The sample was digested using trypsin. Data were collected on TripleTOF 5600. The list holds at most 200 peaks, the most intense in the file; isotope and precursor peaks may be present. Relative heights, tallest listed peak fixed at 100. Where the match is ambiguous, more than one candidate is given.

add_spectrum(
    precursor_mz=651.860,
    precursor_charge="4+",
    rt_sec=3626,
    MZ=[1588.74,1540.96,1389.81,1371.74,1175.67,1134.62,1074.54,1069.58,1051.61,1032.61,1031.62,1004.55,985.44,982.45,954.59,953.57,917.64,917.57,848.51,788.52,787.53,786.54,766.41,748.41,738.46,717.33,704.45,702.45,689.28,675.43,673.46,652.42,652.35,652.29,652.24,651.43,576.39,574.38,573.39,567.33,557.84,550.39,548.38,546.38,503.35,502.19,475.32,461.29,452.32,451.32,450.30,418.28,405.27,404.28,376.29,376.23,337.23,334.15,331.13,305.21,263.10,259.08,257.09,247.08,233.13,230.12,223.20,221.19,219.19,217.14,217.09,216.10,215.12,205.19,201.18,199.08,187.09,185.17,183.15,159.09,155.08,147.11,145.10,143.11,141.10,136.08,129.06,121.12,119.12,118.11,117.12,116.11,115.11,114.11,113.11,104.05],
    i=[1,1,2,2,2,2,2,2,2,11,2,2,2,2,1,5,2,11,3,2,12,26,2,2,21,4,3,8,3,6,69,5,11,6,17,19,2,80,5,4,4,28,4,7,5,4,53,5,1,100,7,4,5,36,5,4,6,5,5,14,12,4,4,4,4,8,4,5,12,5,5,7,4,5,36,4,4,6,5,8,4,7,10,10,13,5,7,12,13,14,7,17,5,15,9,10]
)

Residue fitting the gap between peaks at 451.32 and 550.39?
Taking the difference yields 99.07, in agreement with valine (V), residue mass 99.07.

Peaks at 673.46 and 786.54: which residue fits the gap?
With a residue mass of 113.08, leucine or isoleucine (L/I) matches the gap of 113.08.

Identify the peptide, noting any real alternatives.
[+304.2054]-VAVVLMDTQGAFDSQSTVK[+304.2054]
Reliability: 0.99
Other contenders: n/a

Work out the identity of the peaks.
104.05: imm. M, 113.11: reporter ion, 114.11: reporter ion, 115.11: reporter ion, 116.11: reporter ion, 117.12: reporter ion, 118.11: reporter ion, 119.12: reporter ion, 121.12: reporter ion, 216.10: internal SQ, 263.10: internal FD, 305.21: tag ion, 331.13: internal DSQ, 376.29: a1, 404.28: b1, 451.32: y1, 452.32: y1 M+1, 475.32: b2, 550.39: y2, 574.38: b3, 673.46: b4, 738.46: y4, 786.54: b5, 848.51: y5-H2O, 917.57: b6, 953.57: y6, 1032.61: b7, 1371.74: b11-H2O